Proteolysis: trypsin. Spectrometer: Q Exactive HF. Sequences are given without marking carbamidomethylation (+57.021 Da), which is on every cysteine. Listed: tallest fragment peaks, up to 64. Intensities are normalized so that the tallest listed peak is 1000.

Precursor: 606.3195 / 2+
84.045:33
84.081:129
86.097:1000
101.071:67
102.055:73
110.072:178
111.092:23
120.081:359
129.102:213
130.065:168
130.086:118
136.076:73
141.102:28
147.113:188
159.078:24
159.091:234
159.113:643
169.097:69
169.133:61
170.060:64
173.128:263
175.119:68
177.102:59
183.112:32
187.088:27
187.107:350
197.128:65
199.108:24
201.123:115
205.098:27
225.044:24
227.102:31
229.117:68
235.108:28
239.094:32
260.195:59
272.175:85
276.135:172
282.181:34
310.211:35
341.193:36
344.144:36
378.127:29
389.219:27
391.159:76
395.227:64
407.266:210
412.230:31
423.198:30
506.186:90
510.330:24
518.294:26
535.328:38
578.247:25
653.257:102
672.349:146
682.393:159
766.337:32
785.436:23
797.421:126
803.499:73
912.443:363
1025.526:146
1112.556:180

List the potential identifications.
VSLDDFQFLK (high, 99%)

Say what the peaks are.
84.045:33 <immonium Q-NH3>
84.081:129 <immonium K-NH3>
86.097:1000 <immonium L/I>
101.071:67 <immonium Q>
102.055:73 <unknown>
110.072:178 <unknown>
111.092:23 <unknown>
120.081:359 <immonium F>
129.102:213 <y1-H2O>
130.065:168 <unknown>
130.086:118 <y1-NH3>
136.076:73 <unknown>
141.102:28 <unknown>
147.113:188 <y1>
159.078:24 <unknown>
159.091:234 <unknown>
159.113:643 <a2>
169.097:69 <b2-H2O>
169.133:61 <unknown>
170.060:64 <unknown>
173.128:263 <int. SL-CO>
175.119:68 <unknown>
177.102:59 <unknown>
183.112:32 <int. SL-H2O>
187.088:27 <unknown>
187.107:350 <b2>
197.128:65 <unknown>
199.108:24 <unknown>
201.123:115 <int. SL>
205.098:27 <unknown>
225.044:24 <unknown>
227.102:31 <unknown>
229.117:68 <int. LD>
235.108:28 <unknown>
239.094:32 <unknown>
260.195:59 <y2>
272.175:85 <unknown>
276.135:172 <int. FQ>
282.181:34 <b3-H2O>
310.211:35 <unknown>
341.193:36 <unknown>
344.144:36 <int. LDD>
378.127:29 <int. DDF>
389.219:27 <int. QFL>
391.159:76 <int. DFQ>
395.227:64 <unknown>
407.266:210 <y3>
412.230:31 <unknown>
423.198:30 <int. FQF>
506.186:90 <int. DDFQ>
510.330:24 <unknown>
518.294:26 <y4-NH3>
535.328:38 <y4>
578.247:25 <unknown>
653.257:102 <unknown>
672.349:146 <unknown>
682.393:159 <y5>
766.337:32 <unknown>
785.436:23 <unknown>
797.421:126 <y6>
803.499:73 <unknown>
912.443:363 <y7>
1025.526:146 <y8>
1112.556:180 <y9>